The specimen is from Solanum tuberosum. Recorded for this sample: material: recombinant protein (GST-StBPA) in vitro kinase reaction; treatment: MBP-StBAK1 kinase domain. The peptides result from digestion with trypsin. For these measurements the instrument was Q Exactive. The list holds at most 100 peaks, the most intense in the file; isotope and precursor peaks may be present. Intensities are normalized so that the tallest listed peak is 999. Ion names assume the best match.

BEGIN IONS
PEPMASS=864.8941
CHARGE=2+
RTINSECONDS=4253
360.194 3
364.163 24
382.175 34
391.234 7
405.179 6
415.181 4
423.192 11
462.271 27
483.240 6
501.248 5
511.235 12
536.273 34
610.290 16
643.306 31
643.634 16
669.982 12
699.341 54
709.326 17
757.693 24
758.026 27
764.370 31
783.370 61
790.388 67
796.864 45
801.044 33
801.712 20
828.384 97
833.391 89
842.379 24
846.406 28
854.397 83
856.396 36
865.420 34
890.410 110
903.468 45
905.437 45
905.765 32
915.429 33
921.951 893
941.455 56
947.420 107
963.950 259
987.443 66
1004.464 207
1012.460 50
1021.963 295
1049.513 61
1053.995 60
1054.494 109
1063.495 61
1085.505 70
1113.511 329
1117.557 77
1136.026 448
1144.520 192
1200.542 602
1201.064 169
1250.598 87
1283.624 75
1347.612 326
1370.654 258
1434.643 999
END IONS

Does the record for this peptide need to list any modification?
Yes, specifically oxidation on M13.

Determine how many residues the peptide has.
Number of residues: 14.

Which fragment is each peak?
{"423.192": "y3", "536.273": "y4", "699.341": "y5", "828.384": "y6", "941.455": "y7", "1113.511": "y9", "1200.542": "y10", "1347.612": "y11", "1434.643": "y12", "382.175": "b3", "405.179": "y3-H2O", "1049.513": "y9-CH4SO", "364.163": "b3-H2O", "511.235": "b4-H2O", "415.181": "int(GDIE)"}

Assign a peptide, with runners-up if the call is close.
#1 FFSFSGDIEYLEM(ox)K [99%]

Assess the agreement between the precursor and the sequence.
The m/z should be 864.8949 in theory, so the error is -0.9 ppm.

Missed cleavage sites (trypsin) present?
The peptide contains none.

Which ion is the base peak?
The identity of the m/z 1434.643 peak is y12: the last 12 residues (SFSGDIEYLEMK), charge 1+.

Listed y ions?
y3, y4, y5, y6, y7, y9, y10, y11 and y12.